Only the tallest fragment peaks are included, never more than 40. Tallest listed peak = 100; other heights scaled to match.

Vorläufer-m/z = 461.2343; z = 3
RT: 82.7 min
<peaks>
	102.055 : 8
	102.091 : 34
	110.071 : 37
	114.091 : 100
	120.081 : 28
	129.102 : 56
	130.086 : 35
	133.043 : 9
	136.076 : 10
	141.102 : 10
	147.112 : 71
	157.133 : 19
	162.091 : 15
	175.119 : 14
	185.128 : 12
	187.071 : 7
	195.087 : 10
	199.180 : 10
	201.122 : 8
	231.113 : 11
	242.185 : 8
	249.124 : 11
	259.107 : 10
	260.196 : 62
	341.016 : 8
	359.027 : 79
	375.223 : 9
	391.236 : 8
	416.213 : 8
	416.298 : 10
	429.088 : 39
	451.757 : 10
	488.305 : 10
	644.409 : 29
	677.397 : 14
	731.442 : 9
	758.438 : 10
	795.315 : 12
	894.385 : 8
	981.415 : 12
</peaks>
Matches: {"[Acetyl]-VC[Carbamidomethyl]GHQGNVLDIK": "probable"}
Formula: C58H96N18O19S | Theoretical neutral mass: 1380.6820 Da | Bond coverage: 6 of 11 | Source protein: Coronin-2B (Coro2b, Q8BH44) | Residues: 83-94 | Measured neutral mass: 1380.681 Da | Stretches of unproven order: V1-Q5, G6-N7
Fragment assignments:
y1	147.11
y2	260.20
y3	375.22
y4	488.31
y7	758.44
b7	795.32
b8	894.39
y1-H2O	129.10
y1-NH3	130.09
y2-H2O	242.19
a1	114.09
int. GH	195.09
H immonium	110.07
C(cam) immonium	133.04

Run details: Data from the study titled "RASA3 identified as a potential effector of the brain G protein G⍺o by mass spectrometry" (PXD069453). The specimen is from Mus musculus. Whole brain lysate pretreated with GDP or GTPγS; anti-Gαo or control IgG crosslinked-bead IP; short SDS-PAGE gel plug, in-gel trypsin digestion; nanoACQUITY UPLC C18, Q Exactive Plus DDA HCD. Sample details: material: whole brain lysate immunoprecipitate; treatment: control IgG IP; extract: gel plug in-gel tryptic digest. The peptides come from proteins digested with trypsin. Analysis was carried out on Q Exactive Plus.